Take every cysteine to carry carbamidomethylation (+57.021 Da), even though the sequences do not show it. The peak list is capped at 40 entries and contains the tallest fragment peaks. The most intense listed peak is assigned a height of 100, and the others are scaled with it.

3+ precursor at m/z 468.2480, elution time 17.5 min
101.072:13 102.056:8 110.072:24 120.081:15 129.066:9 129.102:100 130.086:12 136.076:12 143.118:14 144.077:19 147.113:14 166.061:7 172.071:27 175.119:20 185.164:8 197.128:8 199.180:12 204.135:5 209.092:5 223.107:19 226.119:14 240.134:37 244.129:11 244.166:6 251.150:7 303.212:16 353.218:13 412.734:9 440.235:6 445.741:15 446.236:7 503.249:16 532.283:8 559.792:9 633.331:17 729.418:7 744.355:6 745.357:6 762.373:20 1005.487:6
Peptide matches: {"[Carbamyl]-QLIDKETNDRK": "confident"}
Mass error: +0.7 ppm | Cleavages seen: 9 of 10 | Neutral mass: 1401.722 Da | Residues whose order the peaks leave open: N8-D9
Matched peaks:
y1-H2O	129.102
b1	172.071
y6	762.373
a1	144.077
y5	633.331
y8²⁺	503.249
y2	303.212
y7²⁺	445.741
y1	147.113
imm(Q)	101.072
y1-NH3	130.086
y9²⁺	559.792
imm(E)	102.056
y4	532.283
y8	1005.487
y6-H2O	744.355

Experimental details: organism=Homo sapiens. Pilot study comparing proteomics quantification strategies (label-free, tandem mass tag labelling and data-independent acquisition) on lung squamous cell carcinomas and adjacent lung tissues. This dataset is the label-free arm: four tumour and four adjacent non-tumour tissue samples, each split into 12 basic reversed-phase fractions and injected in duplicate. The sample: material: lung tissue; clinical group: lung squamous cell carcinoma tumor; method: label-free LC-MS/MS, Q Exactive, basic reversed-phase fractionation; fraction: bRPLC fraction 08. Digestion protease: trypsin. The fragmentation method was HCD.